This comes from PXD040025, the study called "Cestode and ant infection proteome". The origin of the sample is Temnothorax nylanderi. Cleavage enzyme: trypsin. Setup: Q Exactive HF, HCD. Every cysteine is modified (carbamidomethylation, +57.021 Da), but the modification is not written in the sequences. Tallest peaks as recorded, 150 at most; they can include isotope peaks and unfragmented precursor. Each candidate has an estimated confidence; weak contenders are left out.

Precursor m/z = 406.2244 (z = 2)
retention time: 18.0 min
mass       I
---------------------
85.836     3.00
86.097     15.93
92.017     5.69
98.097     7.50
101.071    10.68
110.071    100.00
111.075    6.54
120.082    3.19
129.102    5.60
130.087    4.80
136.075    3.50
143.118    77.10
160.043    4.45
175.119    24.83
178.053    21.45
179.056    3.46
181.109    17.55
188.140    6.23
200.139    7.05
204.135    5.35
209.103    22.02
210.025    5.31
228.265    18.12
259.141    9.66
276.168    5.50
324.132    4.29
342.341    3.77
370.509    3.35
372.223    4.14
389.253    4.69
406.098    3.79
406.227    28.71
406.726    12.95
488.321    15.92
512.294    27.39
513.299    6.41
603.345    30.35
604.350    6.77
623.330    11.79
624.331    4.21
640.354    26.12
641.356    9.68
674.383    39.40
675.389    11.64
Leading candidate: HADVITR
Confidence in the match: 99%
Could also be: none
Modified residues: none
Theoretical neutral mass: 810.4348 Da
Precursor mass error: -0.7 ppm
Matched intensity: 56%
Order taken from the database: none
Annotation:
m/z 110.071: H immonium
m/z 674.383: y6+
m/z 603.345: y5+
m/z 406.227: parent++
m/z 175.119: y1+
m/z 209.103: b2+
m/z 181.109: a2+
m/z 86.097: L/I immonium
m/z 488.321: y4+
m/z 406.726: parent++ M+1
m/z 675.389: y6+ M+1
m/z 259.141: y2-NH3+
m/z 604.350: y5+ M+1
m/z 111.075: H immonium M+1
m/z 276.168: y2+
m/z 389.253: y3+
m/z 324.132: b3+
m/z 372.223: y3-NH3+